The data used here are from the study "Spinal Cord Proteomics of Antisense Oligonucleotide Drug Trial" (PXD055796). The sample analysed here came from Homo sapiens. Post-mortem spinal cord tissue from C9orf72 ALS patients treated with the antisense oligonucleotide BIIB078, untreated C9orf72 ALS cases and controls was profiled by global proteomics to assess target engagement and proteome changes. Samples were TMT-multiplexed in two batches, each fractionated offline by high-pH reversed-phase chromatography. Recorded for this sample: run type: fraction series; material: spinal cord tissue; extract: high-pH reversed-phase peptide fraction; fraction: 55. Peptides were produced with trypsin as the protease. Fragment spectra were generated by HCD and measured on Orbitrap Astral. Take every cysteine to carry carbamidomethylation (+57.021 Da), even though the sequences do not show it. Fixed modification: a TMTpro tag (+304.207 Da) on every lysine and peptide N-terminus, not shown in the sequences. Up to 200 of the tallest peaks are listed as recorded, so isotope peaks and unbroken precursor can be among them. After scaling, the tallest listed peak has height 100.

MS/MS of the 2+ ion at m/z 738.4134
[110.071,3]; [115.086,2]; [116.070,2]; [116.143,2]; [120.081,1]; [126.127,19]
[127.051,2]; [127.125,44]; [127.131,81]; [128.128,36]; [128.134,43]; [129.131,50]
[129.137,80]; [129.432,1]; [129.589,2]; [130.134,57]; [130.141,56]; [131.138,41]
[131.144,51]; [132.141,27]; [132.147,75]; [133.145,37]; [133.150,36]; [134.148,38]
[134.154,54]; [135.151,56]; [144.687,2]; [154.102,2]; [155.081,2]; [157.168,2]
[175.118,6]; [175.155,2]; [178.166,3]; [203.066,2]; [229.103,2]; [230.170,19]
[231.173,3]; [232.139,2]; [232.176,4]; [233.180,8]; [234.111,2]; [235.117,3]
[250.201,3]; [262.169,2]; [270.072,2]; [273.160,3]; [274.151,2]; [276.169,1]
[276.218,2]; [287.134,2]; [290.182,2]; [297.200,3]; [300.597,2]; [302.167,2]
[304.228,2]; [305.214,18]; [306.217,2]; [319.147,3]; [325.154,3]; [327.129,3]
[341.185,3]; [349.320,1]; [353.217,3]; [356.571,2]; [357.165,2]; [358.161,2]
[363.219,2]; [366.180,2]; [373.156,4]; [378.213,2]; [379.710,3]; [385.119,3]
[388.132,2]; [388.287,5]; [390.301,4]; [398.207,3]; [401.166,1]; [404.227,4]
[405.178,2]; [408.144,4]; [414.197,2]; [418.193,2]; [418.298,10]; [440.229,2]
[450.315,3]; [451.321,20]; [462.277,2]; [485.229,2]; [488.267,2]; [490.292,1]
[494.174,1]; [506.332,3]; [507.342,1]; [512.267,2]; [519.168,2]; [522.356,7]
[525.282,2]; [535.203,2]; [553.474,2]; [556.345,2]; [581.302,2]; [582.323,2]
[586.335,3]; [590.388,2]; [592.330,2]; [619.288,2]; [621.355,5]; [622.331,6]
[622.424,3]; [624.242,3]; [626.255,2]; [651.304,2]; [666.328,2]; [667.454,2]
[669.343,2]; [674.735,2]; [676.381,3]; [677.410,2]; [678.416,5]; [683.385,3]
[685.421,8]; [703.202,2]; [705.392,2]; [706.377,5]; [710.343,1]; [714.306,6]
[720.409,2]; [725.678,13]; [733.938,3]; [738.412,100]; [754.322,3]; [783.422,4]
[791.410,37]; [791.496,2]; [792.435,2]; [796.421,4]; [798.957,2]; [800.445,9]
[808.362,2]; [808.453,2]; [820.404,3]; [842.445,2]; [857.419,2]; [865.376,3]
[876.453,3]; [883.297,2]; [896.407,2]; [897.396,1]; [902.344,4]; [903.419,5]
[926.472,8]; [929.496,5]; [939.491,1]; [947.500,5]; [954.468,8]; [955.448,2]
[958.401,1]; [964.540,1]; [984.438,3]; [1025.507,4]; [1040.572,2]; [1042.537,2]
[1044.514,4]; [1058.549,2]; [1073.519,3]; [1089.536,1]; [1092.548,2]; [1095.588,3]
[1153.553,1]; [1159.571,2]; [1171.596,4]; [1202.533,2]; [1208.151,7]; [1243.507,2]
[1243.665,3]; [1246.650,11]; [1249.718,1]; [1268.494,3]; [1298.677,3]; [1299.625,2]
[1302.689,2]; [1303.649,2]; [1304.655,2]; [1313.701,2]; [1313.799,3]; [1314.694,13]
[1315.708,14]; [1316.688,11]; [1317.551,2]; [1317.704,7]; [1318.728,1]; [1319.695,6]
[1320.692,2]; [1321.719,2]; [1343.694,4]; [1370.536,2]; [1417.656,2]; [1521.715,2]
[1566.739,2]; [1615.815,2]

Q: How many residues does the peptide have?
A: The peptide has 7 residues.

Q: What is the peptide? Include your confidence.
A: IEEDYAK 99%

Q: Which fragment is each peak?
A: 451.321 [y1], 522.356 [y2], 685.421 [y3], 800.445 [y4], 929.496 [y5], 1058.549 [y6], 418.298 [b1], 676.381 [b3], 791.410 [b4], 954.468 [b5], 1025.507 [b6], 783.422 [y4-NH3], 390.301 [a1], 926.472 [a5], 738.412 [parent++], 305.214 [whole tag], 126.127 [reporter], 127.125 [reporter], 127.131 [reporter], 128.128 [reporter], 128.134 [reporter], 129.131 [reporter], 129.137 [reporter], 130.134 [reporter], 130.141 [reporter], 131.138 [reporter], 131.144 [reporter], 132.141 [reporter], 132.147 [reporter], 133.145 [reporter], 133.150 [reporter], 134.148 [reporter], 134.154 [reporter], 135.151 [reporter], 306.217 [whole tag M+1]

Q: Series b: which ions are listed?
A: b1, b3, b4, b5 and b6.

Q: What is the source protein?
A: Growth arrest-specific protein 7 (GAS7, O60861), residues 247 to 253.

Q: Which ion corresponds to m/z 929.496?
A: The annotation at m/z 929.496 is y5, which stands for the last 5 residues (EDYAK), charge 1+.